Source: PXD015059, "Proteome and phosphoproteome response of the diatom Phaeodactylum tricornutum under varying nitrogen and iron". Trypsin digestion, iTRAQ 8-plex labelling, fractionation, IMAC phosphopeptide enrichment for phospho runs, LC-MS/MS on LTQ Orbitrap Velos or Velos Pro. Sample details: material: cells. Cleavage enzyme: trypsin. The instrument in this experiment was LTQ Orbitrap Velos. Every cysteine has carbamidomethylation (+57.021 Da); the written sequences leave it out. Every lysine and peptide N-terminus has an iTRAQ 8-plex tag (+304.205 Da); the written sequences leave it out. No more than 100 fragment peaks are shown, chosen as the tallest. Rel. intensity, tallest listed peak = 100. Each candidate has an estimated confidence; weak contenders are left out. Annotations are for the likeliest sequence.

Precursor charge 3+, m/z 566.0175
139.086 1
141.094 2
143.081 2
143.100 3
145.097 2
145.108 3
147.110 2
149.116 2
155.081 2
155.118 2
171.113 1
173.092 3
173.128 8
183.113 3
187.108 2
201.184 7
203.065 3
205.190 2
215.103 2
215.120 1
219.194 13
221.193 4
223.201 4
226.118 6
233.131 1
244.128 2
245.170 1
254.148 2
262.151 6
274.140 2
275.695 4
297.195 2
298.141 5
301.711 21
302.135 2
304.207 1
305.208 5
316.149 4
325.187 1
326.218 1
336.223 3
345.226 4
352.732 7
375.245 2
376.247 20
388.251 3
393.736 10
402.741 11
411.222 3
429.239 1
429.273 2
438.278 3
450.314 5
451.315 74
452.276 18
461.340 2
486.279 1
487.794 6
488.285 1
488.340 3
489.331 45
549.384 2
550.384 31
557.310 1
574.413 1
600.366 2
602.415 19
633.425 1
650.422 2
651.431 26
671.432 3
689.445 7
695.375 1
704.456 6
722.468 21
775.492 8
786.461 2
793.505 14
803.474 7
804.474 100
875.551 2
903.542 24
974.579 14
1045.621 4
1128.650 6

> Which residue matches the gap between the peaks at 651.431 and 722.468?
Between the peaks lies a gap of 71.037, matching alanine (A), for which the residue mass is 71.037.

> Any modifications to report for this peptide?
No, there is none to report.

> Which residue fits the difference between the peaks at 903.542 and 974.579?
A gap of 71.037 fits alanine (A), residue mass 71.037.

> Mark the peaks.
451.315 = y1 +K, 550.384 = y2 +V, 275.695 = y2²⁺, 651.431 = y3 +T, 326.218 = y3²⁺, 722.468 = y4 +A, 793.505 = y5 +A, 376.247 = b1 +A, 489.331 = b2 +I, 602.415 = b3 +L, 689.445 = b4 +S, 804.474 = b5 +D, 903.542 = b6 +V, 974.579 = b7 +A, 1045.621 = b8 +A, 633.425 = y3-H2O, 704.456 = y4-H2O, 352.732 = y4-H2O²⁺, 775.492 = y5-H2O, 388.251 = y5-H2O²⁺, 875.551 = y6-NH3, 438.278 = y6-NH3²⁺, 671.432 = b4-H2O, 786.461 = b5-H2O, 1128.650 = b9-H2O, 461.340 = a2, 143.081 = int(AA), 145.097 = int(AT-CO), 155.081 = int(AT-H2O), 171.113 = int(VA), 173.092 = int(AT), 187.108 = int(DV-CO), 203.065 = int(SD), 215.103 = int(DV), 226.118 = int(AAT-H2O), 244.128 = int(AAT), 298.141 = int(LSD-H2O), 302.135 = int(SDV), 316.149 = int(LSD)

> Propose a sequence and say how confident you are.
AILSDVAATVK, 0.99